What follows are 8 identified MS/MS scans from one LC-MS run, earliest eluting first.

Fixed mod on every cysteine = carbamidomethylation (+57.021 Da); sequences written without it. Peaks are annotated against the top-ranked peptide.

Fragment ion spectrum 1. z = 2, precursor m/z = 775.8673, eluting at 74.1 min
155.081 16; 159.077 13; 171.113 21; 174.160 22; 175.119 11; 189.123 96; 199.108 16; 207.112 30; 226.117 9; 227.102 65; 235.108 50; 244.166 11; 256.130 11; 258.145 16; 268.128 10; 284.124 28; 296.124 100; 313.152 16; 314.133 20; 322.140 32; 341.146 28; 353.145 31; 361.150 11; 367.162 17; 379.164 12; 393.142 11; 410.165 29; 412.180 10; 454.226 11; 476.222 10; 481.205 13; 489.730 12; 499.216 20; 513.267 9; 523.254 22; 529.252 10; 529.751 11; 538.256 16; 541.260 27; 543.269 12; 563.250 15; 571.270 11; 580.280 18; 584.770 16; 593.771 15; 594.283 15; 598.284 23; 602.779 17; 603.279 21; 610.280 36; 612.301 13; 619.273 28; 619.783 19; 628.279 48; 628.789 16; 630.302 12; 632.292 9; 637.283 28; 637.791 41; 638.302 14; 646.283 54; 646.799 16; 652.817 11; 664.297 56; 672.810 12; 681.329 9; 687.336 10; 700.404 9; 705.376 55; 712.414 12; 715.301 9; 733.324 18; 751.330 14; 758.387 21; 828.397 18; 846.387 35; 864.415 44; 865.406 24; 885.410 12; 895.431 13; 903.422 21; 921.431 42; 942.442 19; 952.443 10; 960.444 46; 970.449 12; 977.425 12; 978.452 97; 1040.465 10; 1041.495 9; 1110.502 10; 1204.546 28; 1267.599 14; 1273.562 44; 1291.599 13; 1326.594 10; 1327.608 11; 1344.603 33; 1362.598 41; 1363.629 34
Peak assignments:
| m/z | ion |
|---|---|
| 296.12 | int. PES-H2O |
| 978.45 | b11 |
| 189.12 | y2 |
| 664.30 | b7 |
| 646.28 | b7-H2O |
| 235.11 | b2 |
| 960.44 | b11-H2O |
| 864.42 | b9 |
| 1273.56 | b14-H2O |
| 921.43 | b10 |
| 1362.60 | b15 |
| 846.39 | b9-H2O |
| 1344.60 | b15-H2O |
| 322.14 | b3 |
| 207.11 | a2 |
| 341.15 | int. GGPE |
| 284.12 | int. GPE |
| 1204.55 | b13 |
| 903.42 | b10-H2O |
| 171.11 | y2-H2O |
| 314.13 | int. PES |
| 733.32 | b8-H2O |
| 258.15 | int. SLG |
| 313.15 | int. ASGP |
| 563.25 | b6 |
| 751.33 | b8 |
| 612.30 | y7-H2O |
| 1291.60 | b14 |
| 630.30 | y7 |
| 379.16 | b4 |
| 361.15 | b4-H2O |
| 687.34 | y8 |
| 476.22 | b5 |
Peptide matches:
  YASGPSTSLGGPESAVA | 99%
Monoisotopic mass: 1549.7260 Da
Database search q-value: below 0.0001
Precursor neutral mass: 1549.720 Da
Stretches of unproven order: Y1-A2, P12-E13, V16-A17

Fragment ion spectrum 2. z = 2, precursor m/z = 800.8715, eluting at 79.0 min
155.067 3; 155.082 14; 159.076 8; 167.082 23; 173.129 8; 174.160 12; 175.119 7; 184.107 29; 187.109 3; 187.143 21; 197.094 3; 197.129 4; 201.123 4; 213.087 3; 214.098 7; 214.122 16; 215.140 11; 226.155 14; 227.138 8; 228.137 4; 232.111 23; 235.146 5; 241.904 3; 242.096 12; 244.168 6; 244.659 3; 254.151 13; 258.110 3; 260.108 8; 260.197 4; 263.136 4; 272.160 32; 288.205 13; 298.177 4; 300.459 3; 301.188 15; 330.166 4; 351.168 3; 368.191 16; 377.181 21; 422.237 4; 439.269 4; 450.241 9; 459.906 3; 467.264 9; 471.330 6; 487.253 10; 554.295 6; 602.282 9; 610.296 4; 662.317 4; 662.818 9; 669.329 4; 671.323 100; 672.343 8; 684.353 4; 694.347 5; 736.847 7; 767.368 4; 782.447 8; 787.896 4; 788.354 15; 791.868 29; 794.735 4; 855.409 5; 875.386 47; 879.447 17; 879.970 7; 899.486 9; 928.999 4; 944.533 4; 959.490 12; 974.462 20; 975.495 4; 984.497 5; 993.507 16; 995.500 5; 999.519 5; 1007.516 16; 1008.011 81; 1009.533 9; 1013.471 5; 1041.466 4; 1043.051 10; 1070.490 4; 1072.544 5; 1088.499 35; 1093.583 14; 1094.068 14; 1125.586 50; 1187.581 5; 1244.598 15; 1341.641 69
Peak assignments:
| m/z | ion |
|---|---|
| 671.32 | y13 2+ |
| 1341.64 | y13 |
| 875.39 | y8 |
| 1088.50 | y10 |
| 791.87 | p-H2O 2+ |
| 232.11 | a2 |
| 974.46 | y9 |
| 301.19 | y3 |
| 1244.60 | y12 |
| 788.35 | y7 |
| 226.16 | y2-H2O |
| 254.15 | int. PGV |
| 242.10 | b2-H2O |
| 487.25 | y5 |
| 602.28 | y6 |
| 467.26 | int. PGVNV |
| 662.82 | y13-NH3 2+ |
| 260.11 | b2 |
| 227.14 | y2-NH3 |
| 736.85 | y14 2+ |
| 244.17 | y2 |
| 554.30 | int. PGVNVS |
| 1187.58 | y11 |
| 1070.49 | y10-H2O |
| 662.32 | y13-H2O 2+ |
Peptide matches:
  QMPGVNVSWDGEGPK | 99%
Monoisotopic mass: 1599.7351 Da
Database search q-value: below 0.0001
Precursor neutral mass: 1599.728 Da
Stretches of unproven order: G11-E12, P14-K15

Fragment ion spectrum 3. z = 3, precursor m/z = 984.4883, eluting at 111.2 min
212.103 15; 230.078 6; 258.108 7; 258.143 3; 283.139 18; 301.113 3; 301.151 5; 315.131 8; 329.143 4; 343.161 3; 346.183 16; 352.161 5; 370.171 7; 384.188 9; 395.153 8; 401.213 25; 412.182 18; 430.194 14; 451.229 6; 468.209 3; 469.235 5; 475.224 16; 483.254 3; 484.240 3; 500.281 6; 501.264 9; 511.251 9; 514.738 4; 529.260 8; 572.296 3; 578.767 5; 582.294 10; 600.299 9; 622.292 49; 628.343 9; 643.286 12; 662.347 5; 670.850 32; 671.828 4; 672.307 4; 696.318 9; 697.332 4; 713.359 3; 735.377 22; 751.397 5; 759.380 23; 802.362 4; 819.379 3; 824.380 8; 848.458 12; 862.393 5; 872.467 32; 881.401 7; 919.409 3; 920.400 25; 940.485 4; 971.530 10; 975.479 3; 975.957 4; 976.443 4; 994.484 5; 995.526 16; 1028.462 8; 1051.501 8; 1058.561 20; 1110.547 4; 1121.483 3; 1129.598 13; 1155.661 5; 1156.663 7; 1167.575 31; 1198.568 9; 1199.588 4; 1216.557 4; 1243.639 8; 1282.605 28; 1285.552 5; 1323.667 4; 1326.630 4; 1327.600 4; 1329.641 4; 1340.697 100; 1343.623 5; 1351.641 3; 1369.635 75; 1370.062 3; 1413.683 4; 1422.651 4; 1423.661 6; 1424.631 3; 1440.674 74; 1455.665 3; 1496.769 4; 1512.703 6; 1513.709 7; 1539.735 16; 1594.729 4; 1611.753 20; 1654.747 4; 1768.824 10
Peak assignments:
| m/z | ion |
|---|---|
| 1340.70 | y12 |
| 872.47 | y7 |
| 670.85 | y12 2+ |
| 401.21 | y3 |
| 759.38 | y6 |
| 1611.75 | b16 |
| 1058.56 | y9 |
| 283.14 | int. PNA |
| 1129.60 | y10 |
| 971.53 | y8 |
| 628.34 | y5 |
| 384.19 | y3-NH3 |
| 1198.57 | b12 |
| 1051.50 | b11 |
| 1243.64 | y11 |
| 315.13 | int. QEG |
| 1513.71 | b15 M+1 |
| 370.17 | int. PNAS |
| 500.28 | y4 |
| 1512.70 | b15 |
| 994.48 | b10 |
| 751.40 | b8 |
| 1323.67 | y12-NH3 |
| 1496.77 | y14 |
| 1594.73 | b16-NH3 |
| 1326.63 | b13 |
| 483.25 | y4-NH3 |
| 1455.67 | b14 |
| 258.14 | int. ASV |
| 484.24 | int. PSADL |
| 301.11 | int. DQG |
| 468.21 | int. PPSAD |
Peptide matches:
  VAPPSADLDQGFQEGVPNASVIMQVPER | 99%
Monoisotopic mass: 2950.4495 Da
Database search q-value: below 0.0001
Precursor neutral mass: 2950.443 Da
Stretches of unproven order: V1-L8, D9-Q10, P26-R28

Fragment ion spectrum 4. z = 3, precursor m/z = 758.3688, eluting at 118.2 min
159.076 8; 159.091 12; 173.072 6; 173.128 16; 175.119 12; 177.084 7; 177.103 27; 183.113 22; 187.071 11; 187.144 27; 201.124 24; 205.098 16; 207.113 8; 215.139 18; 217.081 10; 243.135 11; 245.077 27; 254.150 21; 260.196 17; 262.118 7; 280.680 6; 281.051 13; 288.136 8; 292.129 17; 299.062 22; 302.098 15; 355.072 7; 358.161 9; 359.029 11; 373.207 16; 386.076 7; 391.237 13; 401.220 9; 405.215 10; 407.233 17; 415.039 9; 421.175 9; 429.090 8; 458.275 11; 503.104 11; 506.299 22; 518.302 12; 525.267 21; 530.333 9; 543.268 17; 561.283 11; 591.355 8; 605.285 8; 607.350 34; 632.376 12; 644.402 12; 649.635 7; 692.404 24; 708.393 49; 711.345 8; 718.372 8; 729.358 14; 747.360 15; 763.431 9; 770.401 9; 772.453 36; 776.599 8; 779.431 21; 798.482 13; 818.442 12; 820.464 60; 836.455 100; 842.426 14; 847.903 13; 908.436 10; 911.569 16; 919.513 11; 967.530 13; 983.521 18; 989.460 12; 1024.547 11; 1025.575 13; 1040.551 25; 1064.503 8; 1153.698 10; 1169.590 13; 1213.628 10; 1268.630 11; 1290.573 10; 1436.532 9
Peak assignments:
| m/z | ion |
|---|---|
| 836.46 | y8 |
| 708.39 | y6 |
| 772.45 | y8-CH4SO |
| 607.35 | y5 |
| 245.08 | int. ED |
| 177.10 | int. GF-CO |
| 1040.55 | y10 |
| 201.12 | b2 |
| 183.11 | b2-H2O |
| 506.30 | y4 |
| 254.15 | b3-H2O |
| 779.43 | y7 |
| 983.52 | y9 |
| 215.14 | int. LE-CO |
| 543.27 | b6-H2O |
| 260.20 | y2 |
| 407.23 | y3 |
| 373.21 | b4 |
| 173.13 | a2 |
| 205.10 | int. GF |
| 302.10 | int. DEG |
| 747.36 | b7 |
| 729.36 | b7-H2O |
| 842.43 | b8-H2O |
| 1169.59 | y11 |
| 847.90 | y15-H2O 2+ |
| 818.44 | y8-H2O |
| 159.09 | immonium W |
| 187.07 | int. EG |
| 243.14 | int. LE |
| 561.28 | b6 |
| 217.08 | int. ED-CO |
| 1290.57 | b12 |
| 401.22 | int. TWL |
| 358.16 | int. LED |
| 288.14 | int. TW |
| 159.08 | int. SA |
| 262.12 | int. GFG |
Peptide matches:
  LSATSTWLEDEGFGATTVM(ox)LK | 99%
Monoisotopic mass: 2272.0933 Da
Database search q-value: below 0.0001
Precursor neutral mass: 2272.085 Da
Stretches of unproven order: L1-S2, A3-T4, S5-T6, L8-D10, L20-K21

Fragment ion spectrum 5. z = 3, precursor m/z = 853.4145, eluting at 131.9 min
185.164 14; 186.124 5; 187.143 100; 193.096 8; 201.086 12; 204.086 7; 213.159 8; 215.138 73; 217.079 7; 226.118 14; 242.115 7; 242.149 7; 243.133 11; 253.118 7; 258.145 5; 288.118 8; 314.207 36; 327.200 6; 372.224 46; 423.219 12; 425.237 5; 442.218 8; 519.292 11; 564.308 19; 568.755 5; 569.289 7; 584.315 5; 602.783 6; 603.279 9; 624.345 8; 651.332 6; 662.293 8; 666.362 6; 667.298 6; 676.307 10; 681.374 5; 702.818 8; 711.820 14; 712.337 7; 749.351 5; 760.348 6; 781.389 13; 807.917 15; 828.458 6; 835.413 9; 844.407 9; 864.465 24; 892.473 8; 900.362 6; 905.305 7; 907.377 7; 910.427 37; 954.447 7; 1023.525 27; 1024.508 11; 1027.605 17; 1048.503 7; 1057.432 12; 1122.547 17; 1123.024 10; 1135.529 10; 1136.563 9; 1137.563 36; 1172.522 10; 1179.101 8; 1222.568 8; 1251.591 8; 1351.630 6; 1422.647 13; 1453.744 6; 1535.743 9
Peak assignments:
| m/z | ion |
|---|---|
| 372.22 | y3 |
| 910.43 | y7 |
| 1023.53 | y8 |
| 711.82 | b13 2+ |
| 1422.65 | b13 |
| 781.39 | y6 |
| 519.29 | y4 |
| 676.31 | b12 2+ |
| 1135.53 | b10 |
| 1535.74 | b14 |
| 603.28 | b11-H2O 2+ M+1 |
| 1222.57 | b11 |
| 702.82 | b13-H2O 2+ |
| 288.12 | int. SEA |
| 1351.63 | b12 |
| 667.30 | b12-H2O 2+ |
| 666.36 | y5 |
| 602.78 | b11-H2O 2+ |
| 584.32 | b5 |
| 258.15 | y2-NH3 |
Peptide matches:
  VSLFHVSDSYSEALLEDFFPQK | 99%
Monoisotopic mass: 2557.2377 Da
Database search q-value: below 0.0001
Precursor neutral mass: 2557.222 Da
Stretches of unproven order: V1-H5, V6-Y10, P20-K22

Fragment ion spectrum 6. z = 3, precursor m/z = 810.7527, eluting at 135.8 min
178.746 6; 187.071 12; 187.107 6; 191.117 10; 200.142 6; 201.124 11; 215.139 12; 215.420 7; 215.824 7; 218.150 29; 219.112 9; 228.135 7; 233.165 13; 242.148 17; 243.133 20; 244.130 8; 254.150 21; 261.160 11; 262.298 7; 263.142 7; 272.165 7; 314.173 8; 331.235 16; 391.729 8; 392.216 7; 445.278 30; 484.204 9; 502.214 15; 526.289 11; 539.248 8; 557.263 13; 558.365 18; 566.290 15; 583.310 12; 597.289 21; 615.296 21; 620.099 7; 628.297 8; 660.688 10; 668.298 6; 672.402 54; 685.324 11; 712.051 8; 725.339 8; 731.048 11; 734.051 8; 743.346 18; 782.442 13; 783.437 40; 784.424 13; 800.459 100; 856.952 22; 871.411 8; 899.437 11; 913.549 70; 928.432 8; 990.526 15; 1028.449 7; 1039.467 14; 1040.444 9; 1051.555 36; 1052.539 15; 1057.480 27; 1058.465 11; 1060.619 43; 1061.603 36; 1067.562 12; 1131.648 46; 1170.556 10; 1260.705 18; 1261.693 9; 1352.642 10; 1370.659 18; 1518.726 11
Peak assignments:
| m/z | ion |
|---|---|
| 800.46 | y7 |
| 913.55 | y8 |
| 672.40 | y6 |
| 1131.65 | y10 |
| 1060.62 | y9 |
| 783.44 | y7-NH3 |
| 445.28 | y4 |
| 218.15 | y2 |
| 1057.48 | b10 |
| 615.30 | b6 |
| 597.29 | b6-H2O |
| 254.15 | b3-H2O |
| 243.13 | int. EL |
| 1260.71 | y11 |
| 558.37 | y5 |
| 743.35 | b7 |
| 1370.66 | b13 |
| 242.15 | int. LQ |
| 331.24 | y3 |
| 502.21 | b5 |
| 1039.47 | b10-H2O |
| 233.17 | int. FI-CO |
| 187.07 | int. GE |
| 215.14 | int. TI |
| 261.16 | int. FI |
| 201.12 | y2-NH3 |
| 1170.56 | b11 |
| 191.12 | int. AF-CO |
| 1352.64 | b13-H2O |
| 1040.44 | b10-NH3 |
| 219.11 | int. AF |
| 484.20 | b5-H2O |
| 314.17 | int. LEA |
| 928.43 | b9 |
| 871.41 | b8 |
| 725.34 | b7-H2O |
| 228.14 | int. NL |
| 272.17 | b3 |
| 392.22 | y7-NH3 2+ |
Peptide matches:
  GTIDDLQQGELEAFIQNLNLAK | 99%
Monoisotopic mass: 2429.2438 Da
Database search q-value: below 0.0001
Precursor neutral mass: 2429.236 Da
Stretches of unproven order: G1-I3, A21-K22

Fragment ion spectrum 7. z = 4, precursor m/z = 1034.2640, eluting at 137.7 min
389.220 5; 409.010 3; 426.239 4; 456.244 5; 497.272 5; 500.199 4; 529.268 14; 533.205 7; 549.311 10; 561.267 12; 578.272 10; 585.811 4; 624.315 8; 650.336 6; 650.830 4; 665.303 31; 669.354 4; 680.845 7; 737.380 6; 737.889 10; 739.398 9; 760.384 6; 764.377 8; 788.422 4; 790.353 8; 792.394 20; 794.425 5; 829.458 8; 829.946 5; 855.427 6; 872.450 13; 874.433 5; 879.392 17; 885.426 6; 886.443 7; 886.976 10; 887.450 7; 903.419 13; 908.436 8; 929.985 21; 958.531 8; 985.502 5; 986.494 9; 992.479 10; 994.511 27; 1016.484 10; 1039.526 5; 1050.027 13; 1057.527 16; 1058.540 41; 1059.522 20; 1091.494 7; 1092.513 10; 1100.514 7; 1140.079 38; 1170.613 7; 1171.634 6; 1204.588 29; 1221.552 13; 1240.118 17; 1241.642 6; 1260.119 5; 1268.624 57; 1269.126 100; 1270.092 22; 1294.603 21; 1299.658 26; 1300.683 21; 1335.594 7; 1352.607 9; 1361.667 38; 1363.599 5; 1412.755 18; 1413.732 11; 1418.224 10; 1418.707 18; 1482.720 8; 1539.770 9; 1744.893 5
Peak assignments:
| m/z | ion |
|---|---|
| 1269.13 | y22 2+ M+1 |
| 1268.62 | y22 2+ |
| 1058.54 | y18 2+ |
| 1361.67 | y23 2+ |
| 1140.08 | y19 2+ |
| 1204.59 | y20 2+ |
| 994.51 | y17 2+ |
| 1299.66 | b12 |
| 929.99 | y16 2+ |
| 792.39 | y6 |
| 1412.76 | b13 |
| 1240.12 | y21 2+ |
| 1057.53 | b10 |
| 1050.03 | y18-NH3 2+ |
| 872.45 | b8 |
| 561.27 | b5 |
| 549.31 | y4 |
| 1418.22 | y24 2+ |
| 986.49 | b9 |
| 829.46 | y14 2+ |
| 1482.72 | y25 2+ |
| 624.32 | y10 2+ |
| 1091.49 | y9 |
| 680.85 | y11 2+ |
| 1170.61 | b11 |
| 855.43 | b8-NH3 |
| 737.38 | y12 2+ |
| 760.38 | y19 3+ |
| 497.27 | int. PTLNA |
| 389.22 | b3 |
| 1260.12 | y22-NH3 2+ |
| 985.50 | y17-H2O 2+ |
| 1039.53 | b10-H2O |
Peptide matches:
  FQLGDPTLNALEIWGAEYQESNALLLRPSDQDFLNR | 99%
Monoisotopic mass: 4133.0494 Da
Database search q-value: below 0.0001
Precursor neutral mass: 4133.027 Da
Stretches of unproven order: F1-L3, G4-D5, P6-L8, S21-N22, A23-L24, P28-D30, Q31-D32, F33-R36
Probably mixed in: LMSANASDLPLSIECFMNDIDVSGTMNR, 3+, precursor 1034.47. Ions: y5 578.27, y6 665.30, y8 879.39, b9 903.42, y9 992.48, y11 1221.55

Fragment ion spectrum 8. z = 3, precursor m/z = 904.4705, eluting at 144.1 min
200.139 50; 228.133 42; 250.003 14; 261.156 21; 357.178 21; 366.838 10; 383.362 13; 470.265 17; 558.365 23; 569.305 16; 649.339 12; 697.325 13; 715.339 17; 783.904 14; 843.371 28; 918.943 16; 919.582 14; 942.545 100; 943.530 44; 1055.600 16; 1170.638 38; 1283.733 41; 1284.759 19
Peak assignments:
| m/z | ion |
|---|---|
| 942.55 | y8 |
| 200.14 | a2 |
| 228.13 | b2 |
| 1283.73 | y11 |
| 1170.64 | y10 |
| 843.37 | b7 |
| 558.37 | y5 |
| 357.18 | b3 |
| 261.16 | y2 |
| 470.27 | b4 |
| 569.31 | int. PTWLA |
Peptide matches:
  NLELDEEVLQNMLDLPTWLAINK | 90%
Monoisotopic mass: 2710.3888 Da
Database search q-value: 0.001
Precursor neutral mass: 2710.390 Da
Stretches of unproven order: N1-L2, D5-E7, V8-M12, D14-L15, P16-W18, L19-I21, N22-K23

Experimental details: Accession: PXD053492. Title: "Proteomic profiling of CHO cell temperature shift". Sample source (organism): Cricetulus griseus. Sample conditions: strain: CHO-K1 (monoclonal antibody producing); material: cells; medium: SFM-II; treatment: 37 °C (no shift). Protease for the digest: trypsin. Instrument and fragmentation method: Orbitrap Eclipse, HCD.